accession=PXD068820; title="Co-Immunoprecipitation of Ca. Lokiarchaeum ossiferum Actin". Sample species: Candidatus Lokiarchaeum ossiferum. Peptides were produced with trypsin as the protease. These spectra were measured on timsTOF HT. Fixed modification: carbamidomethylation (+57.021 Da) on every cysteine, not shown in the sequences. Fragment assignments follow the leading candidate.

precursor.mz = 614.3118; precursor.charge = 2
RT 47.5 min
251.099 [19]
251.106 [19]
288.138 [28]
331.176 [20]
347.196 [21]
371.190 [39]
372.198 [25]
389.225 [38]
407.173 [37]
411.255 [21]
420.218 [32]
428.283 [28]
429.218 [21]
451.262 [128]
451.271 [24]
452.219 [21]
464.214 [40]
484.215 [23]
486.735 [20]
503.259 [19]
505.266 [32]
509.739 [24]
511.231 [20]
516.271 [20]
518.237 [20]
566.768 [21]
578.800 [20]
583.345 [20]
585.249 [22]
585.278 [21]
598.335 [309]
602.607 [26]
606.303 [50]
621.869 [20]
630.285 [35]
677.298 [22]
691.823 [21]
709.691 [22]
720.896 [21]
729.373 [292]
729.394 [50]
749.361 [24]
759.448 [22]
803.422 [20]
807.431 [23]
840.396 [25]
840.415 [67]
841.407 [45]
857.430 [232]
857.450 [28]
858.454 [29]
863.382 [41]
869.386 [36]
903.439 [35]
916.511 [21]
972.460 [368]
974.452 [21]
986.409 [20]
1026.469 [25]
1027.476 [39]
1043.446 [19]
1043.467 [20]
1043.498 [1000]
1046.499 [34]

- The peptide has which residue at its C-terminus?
  R, arginine.

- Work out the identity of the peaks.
  y3 = 451.262, y4 = 598.335, y5 = 729.373, y6 = 857.430, y6^2 = 429.218, y7 = 972.460, y7^2 = 486.735, y8 = 1043.498, y9^2 = 578.800, b4 = 371.190, b6 = 630.285, y6-NH3 = 840.415, y8-NH3 = 1026.469, int. QMF = 407.173

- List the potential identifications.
  AIADQMFYIR (99%)

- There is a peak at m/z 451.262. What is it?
  That's y3 at m/z 451.262, in other words the last 3 residues (YIR), charge 1+.

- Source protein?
  Vitamin B12 import ATP-binding protein BtuD (NEF87_001750, A0ABY6HPL8), residues 213 to 222.

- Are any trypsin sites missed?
  None were missed.

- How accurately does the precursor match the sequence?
  That is an error of -2.2 ppm, since the calculated m/z is 614.3132.